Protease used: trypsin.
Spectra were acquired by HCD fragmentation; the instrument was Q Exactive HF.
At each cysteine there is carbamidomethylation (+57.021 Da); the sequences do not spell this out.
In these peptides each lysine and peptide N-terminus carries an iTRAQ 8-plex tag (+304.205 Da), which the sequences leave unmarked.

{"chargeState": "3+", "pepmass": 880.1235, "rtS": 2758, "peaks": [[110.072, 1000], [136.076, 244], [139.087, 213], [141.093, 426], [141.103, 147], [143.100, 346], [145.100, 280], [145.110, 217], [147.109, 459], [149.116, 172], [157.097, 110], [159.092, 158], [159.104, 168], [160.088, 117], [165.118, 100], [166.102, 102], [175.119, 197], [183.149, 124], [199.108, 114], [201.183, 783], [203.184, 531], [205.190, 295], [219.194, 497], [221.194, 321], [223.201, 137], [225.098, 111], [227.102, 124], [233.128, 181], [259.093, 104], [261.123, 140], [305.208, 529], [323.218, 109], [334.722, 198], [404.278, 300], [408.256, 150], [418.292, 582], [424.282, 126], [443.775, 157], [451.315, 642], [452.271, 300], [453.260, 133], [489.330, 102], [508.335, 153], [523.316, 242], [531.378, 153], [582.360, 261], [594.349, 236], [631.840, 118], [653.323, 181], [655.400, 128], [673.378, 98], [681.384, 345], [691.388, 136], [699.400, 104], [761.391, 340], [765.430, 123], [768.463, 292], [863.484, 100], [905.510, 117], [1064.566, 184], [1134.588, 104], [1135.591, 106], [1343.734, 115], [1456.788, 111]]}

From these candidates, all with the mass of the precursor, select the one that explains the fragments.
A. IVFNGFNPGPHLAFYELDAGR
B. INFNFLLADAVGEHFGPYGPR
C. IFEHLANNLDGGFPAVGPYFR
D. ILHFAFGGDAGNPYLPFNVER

ILHFAFGGDAGNPYLPFNVER, candidate D. Matched b and y ions per candidate: 2 for A, 2 for B, 2 for C and 10 for D.

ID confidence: 0.99
Annotation:
- immonium H, 110.072
- immonium Y, 136.076
- y1, 175.119
- b3++, 334.722
- b4++, 408.256
- b1, 418.292
- b5++, 443.775
- b2, 531.378
- b9++, 631.840
- y11++, 653.323
- y6, 761.391
- y9, 1134.588
- y9 isotope, 1135.591